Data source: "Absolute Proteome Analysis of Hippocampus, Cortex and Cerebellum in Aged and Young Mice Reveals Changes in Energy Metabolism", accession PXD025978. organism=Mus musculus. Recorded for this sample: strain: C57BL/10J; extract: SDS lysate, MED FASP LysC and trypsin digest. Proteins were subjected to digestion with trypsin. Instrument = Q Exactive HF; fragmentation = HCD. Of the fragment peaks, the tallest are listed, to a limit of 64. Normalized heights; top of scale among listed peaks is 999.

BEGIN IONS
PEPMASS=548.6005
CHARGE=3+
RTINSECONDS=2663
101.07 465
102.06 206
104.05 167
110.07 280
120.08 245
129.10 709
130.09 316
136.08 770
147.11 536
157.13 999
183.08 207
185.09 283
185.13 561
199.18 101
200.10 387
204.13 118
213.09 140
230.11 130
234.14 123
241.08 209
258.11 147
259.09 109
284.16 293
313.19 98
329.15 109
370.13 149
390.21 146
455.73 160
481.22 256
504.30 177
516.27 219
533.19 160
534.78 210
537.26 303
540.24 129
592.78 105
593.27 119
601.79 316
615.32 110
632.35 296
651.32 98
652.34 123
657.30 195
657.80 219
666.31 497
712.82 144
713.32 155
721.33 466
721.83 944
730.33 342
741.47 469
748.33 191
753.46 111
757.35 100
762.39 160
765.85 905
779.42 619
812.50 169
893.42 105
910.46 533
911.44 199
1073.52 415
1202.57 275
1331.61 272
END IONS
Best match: IAQEEYMFQRNSK (99%)
Mods: none | Calculated mass: 1642.7773 Da | Intensity explained: 75% | Bond coverage: 10 of 12 | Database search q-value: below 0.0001 | From protein: Connector enhancer of kinase suppressor of ras 2 (Cnksr2, Q80YA9) | Position in protein: 477-489 | Taxon: Mus musculus | Neutral mass: 1642.780 Da | Order not shown by the fragments: Q9-N11
Peak assignments:
147.11	y1
234.14	y2
632.35	y5
779.42	y6
390.21	y6^2+
910.46	y7
455.73	y7^2+
1073.52	y8
537.26	y8^2+
1202.57	y9
601.79	y9^2+
1331.61	y10
666.31	y10^2+
730.33	y11^2+
765.85	y12^2+
185.13	b2
313.19	b3
129.10	y1-18
130.09	y1-17
615.32	y5-17
762.39	y6-17
592.78	y9-18^2+
593.27	y9-17^2+
657.30	y10-18^2+
657.80	y10-17^2+
721.33	y11-18^2+
721.83	y11-17^2+
757.35	y12-17^2+
157.13	a2
200.10	int AQ
230.11	int QE-28
241.08	int EE-18
258.11	int QE
259.09	int EE
329.15	int AQE
101.07	imm. Q
102.06	imm. E
104.05	imm. M
120.08	imm. F
136.08	imm. Y